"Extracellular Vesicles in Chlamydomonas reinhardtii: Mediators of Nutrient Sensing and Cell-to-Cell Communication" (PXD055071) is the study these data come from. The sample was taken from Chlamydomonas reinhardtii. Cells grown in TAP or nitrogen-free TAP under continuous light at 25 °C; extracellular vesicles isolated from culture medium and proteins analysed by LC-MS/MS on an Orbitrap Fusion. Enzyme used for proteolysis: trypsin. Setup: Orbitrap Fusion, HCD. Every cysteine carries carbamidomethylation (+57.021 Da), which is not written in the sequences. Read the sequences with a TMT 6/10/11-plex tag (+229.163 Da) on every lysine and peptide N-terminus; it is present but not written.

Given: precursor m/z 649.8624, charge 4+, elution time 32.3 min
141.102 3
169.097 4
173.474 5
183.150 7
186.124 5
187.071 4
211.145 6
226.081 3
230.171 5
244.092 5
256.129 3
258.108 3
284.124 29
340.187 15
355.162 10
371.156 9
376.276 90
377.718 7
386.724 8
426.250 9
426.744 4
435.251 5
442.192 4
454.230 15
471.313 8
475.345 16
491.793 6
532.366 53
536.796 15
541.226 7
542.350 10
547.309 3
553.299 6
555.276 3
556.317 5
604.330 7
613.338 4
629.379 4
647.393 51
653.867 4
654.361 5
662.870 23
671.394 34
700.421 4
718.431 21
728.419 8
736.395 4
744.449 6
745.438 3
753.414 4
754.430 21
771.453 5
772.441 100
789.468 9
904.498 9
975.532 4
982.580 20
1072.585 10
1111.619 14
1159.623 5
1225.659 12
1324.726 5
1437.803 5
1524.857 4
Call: LQAETPLENVLSPADAADGVK
Confidence: confident, 99%
Other candidates: none
Mods: only the fixed ones
Chemical formula: C108[13C]8H192N26[15N]2O38
Bond coverage: 18 of 20
Taxon: Chlamydomonas reinhardtii
Measured neutral mass: 2595.420 Da
Assigned peaks: b(5) = 772.441; y(1) = 376.276; y(3) = 532.366; y(4) = 647.393; b(4) = 671.394; PAD internal = 284.124; b(5)-H2O = 754.430; y(5) = 718.431; b(7) = 982.580; y(2) = 475.345; PLEN internal = 454.230; y(9)++ = 536.796; PLE internal = 340.187; b(8) = 1111.619; b(9) = 1225.659; PADA internal = 355.162; y(9) = 1072.585; b(3) = 542.350; SPAD internal = 371.156; y(6) = 789.468; y(7) = 904.498; y(6)-NH3++ = 386.724; b(2) = 471.313; PADAAD internal = 541.226; PL-CO internal = 183.150; PL internal = 211.145; a(5) = 744.449; PLENV internal = 553.299; intact tag = 230.171; b(10) = 1324.726; EN internal = 244.092; y(6)-H2O = 771.453; b(4)-NH3 = 654.361; y(10) = 1159.623; PA internal = 169.097; y(5)-H2O = 700.421; y(8) = 975.532; y(4)-H2O = 629.379; AD internal = 187.071; b(12) = 1524.857; ADA internal = 258.108; PA-CO internal = 141.102; SPA internal = 256.129; EN-H2O internal = 226.081